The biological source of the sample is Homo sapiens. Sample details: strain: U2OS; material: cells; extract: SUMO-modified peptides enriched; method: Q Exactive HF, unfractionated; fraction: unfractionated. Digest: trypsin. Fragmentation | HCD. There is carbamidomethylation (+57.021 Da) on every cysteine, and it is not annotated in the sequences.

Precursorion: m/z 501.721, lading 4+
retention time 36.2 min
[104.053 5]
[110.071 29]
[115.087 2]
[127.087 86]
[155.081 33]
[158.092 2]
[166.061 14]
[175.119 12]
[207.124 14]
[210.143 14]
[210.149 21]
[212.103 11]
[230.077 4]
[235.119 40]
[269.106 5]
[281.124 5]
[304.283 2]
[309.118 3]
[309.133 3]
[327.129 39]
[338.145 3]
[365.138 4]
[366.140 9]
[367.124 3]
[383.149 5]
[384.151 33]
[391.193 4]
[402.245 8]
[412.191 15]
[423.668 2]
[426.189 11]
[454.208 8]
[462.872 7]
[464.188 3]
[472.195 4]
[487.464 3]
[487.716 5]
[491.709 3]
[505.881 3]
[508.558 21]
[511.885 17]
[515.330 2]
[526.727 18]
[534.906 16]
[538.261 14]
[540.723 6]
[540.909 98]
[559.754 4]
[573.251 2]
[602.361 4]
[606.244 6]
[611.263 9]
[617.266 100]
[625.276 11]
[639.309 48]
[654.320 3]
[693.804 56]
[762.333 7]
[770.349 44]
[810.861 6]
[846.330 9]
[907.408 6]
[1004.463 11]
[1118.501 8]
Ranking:
1) GPGGDPHHMNPHMTFSER 0.99
Molecular formula: C84H122N28O26S2
Monoisotopic mass: 2002.8526 Da
Share of listed intensity explained: 79%
Cleavages seen: 15 of 17
Source protein: Transcription factor 20 (TCF20, Q9UGU0)
Observed mass: 2002.855 Da
Residues whose order the peaks leave open: G4-D5, S16-E17
Peak identities: [(104.053, "imm M"), (110.071, "imm H"), (127.087, "a2"), (155.081, "b2"), (158.092, "y1-NH3"), (175.119, "y1"), (207.124, "PH-CO internal"), (212.103, "b3"), (230.077, "GGD internal"), (235.119, "PH internal"), (269.106, "HM internal"), (327.129, "PGGD internal"), (366.140, "b5-H2O"), (383.149, "HMN internal"), (384.151, "b5"), (391.193, "y3"), (454.208, "y7++"), (462.872, "y11+++"), (487.464, "y17++++"), (487.716, "y17++++ M+1"), (508.558, "y12+++"), (538.261, "y4"), (540.723, "b11-NH3++"), (540.909, "y13+++"), (559.754, "y9++"), (617.266, "y16+++"), (625.276, "y10++"), (639.309, "y5"), (693.804, "y11++"), (762.333, "y12++"), (770.349, "y6"), (810.861, "y13++"), (907.408, "y7"), (1004.463, "y8"), (1118.501, "y9")]